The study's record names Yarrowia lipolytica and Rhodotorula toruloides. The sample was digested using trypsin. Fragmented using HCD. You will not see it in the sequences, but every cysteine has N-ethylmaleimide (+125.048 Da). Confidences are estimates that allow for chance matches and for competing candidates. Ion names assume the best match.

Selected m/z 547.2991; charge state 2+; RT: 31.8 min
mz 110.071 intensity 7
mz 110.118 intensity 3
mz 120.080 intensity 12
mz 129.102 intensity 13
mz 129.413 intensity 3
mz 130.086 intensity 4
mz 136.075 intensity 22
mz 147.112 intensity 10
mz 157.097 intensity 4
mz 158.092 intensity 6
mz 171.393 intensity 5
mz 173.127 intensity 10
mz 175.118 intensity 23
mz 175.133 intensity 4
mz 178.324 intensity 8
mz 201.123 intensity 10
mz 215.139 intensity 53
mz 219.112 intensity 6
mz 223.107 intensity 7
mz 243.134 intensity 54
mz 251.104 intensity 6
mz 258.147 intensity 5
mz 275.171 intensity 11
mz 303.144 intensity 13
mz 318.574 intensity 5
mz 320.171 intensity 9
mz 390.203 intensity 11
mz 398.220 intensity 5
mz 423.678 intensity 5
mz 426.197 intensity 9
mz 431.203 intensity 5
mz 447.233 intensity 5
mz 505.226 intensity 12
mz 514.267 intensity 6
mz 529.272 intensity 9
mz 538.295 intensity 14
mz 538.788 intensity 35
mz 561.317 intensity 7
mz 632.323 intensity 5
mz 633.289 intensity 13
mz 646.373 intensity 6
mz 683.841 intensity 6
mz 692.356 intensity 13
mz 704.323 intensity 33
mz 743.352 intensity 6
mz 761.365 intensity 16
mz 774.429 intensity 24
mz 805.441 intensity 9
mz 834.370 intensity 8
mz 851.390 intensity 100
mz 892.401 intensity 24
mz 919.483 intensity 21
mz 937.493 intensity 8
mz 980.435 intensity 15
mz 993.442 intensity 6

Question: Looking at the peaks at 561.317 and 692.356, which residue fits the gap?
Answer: The gap comes to 131.039. The residue that fits is methionine (M), residue mass 131.040.

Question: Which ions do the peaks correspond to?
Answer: y1 (175.118) | y5 (646.373) | y6 (774.429) | b2 (320.171) | b4 (561.317) | b5 (692.356) | b6 (805.441) | b7 (919.483) | y1-17 (158.092) | b2-17 (303.144) | b3-17 (431.203) | p-18(2+) (538.295) | p-17(2+) (538.788) | Y immonium (136.075)

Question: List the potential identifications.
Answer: YRQLMLNR
Match confidence: 99%
Close rivals: none in contention